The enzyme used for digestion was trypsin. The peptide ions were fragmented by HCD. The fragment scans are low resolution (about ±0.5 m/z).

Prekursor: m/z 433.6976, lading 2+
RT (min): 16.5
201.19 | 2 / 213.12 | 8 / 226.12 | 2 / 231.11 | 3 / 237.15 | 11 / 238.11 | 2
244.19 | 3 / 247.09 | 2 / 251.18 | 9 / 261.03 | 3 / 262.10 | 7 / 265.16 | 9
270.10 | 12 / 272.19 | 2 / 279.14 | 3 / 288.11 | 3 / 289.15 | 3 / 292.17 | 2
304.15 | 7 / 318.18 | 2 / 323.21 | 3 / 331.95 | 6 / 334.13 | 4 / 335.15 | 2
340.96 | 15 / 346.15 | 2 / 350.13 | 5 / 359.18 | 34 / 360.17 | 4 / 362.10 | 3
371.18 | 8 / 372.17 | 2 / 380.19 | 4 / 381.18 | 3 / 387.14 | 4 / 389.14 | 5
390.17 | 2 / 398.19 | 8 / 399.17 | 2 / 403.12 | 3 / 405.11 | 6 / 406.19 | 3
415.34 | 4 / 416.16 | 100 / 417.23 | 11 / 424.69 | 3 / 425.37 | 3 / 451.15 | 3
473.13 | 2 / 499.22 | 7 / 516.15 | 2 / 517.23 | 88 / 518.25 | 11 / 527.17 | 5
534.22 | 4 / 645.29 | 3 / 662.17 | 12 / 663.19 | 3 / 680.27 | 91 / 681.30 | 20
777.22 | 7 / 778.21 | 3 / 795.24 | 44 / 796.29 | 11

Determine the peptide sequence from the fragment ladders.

Taking the precursor at m/z 433.6976 with its charge of 2+, we get a neutral mass of 865.381 Da.

y series, read from the C-terminus, beginning at water plus a proton (19.018):
y2 262.10: +243.08 = possibly D + K/Q, or E + N, or G + W, or R + S
y3 359.18: +97.08 = P
y4 416.16: +56.98 = G
y5 517.23: +101.07 = T
y6 680.27: +163.04 = Y
y7 795.24: +114.97 = D
What is left from the last y ion to MH+: 71.15 = A

b-ion series, N-terminus onward, starting at 1.007 (a proton):
b? 350.13: +349.12 = possibly W + Y
b? 451.15: +101.02 = T

Reading, N- to C-terminus: ADYTGP{243.08} (unresolved stretches are given as masses).

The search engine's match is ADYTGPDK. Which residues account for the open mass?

DK weighs 243.122, for the gap of 243.08.
Total: 865.382 Da calculated, 865.381 Da from the precursor.

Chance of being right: 99%
Ion assignments: 244.19 = y2-H2O | 262.10 = y2 | 340.96 = y6++ | 350.13 = b3 | 359.18 = y3 | 360.17 = y3 isotope | 398.19 = y4-H2O or y7++ | 416.16 = y4 | 417.23 = y4 isotope | 451.15 = b4 | 499.22 = y5-H2O | 517.23 = y5 | 518.25 = y5 isotope | 680.27 = y6 | 681.30 = y6 isotope | 777.22 = y7-H2O | 795.24 = y7 | 796.29 = y7 isotope